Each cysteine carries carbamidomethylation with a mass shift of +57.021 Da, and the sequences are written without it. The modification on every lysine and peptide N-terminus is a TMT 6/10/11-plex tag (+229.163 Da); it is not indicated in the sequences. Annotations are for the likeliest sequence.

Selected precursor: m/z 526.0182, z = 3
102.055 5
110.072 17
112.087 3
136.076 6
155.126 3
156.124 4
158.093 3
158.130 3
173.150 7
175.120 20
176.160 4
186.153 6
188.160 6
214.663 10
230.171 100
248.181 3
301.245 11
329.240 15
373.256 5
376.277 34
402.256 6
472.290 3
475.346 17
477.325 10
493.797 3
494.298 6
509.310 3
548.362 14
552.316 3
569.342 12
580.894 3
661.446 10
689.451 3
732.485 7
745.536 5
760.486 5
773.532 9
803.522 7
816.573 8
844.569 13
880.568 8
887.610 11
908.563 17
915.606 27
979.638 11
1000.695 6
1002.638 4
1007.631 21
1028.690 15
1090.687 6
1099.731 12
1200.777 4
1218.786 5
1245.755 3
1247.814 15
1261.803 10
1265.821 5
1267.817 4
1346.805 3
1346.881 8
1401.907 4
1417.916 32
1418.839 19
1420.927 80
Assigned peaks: 376.277: y(1), 477.325: y(2), 548.362: y(3), 661.446: y(4), 732.485: y(5), 803.522: y(6), 580.894: y(7)++, 1247.814: y(8), 329.240: b(1), 773.532: b(3), 844.569: b(4), 915.606: b(5), 1028.690: b(6), 1099.731: b(7), 1200.777: b(8), 301.245: a(1), 745.536: a(3), 816.573: a(4), 887.610: a(5), 1000.695: a(6), 230.171: whole tag
Candidates:
1. VSKAALATK, almost certain
Monoisotopic mass: 1575.0328 Da; Mass error: -0.0 ppm; Matched intensity: 45%; Backbone bonds with an ion: 8 of 8; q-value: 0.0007; Protein match: Pseudouridylate synthase TRUB1 (TRUB1, Q8WWH5); Precursor neutral mass: 1575.033 Da

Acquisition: Source organism: Homo sapiens. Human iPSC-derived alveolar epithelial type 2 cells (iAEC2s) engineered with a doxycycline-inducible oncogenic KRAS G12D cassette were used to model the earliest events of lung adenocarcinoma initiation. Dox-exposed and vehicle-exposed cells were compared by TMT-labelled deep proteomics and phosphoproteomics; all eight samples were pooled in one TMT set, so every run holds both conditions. Conditions of this sample: strain: iPSC line with NKX2-1 GFP and SFTPC tdTomato reporters; material: iPSC-derived alveolar epithelial type 2 cells; genotype: doxycycline-inducible KRAS G12D in AAVS1; extract: whole proteome; tmt mix: doxycycline vs vehicle. The protein sample was treated with trypsin for digestion. Analysis was carried out on Q Exactive HF-X. Multiply charged fragments may be listed at their singly charged m/z, since the data were charge-deconvoluted.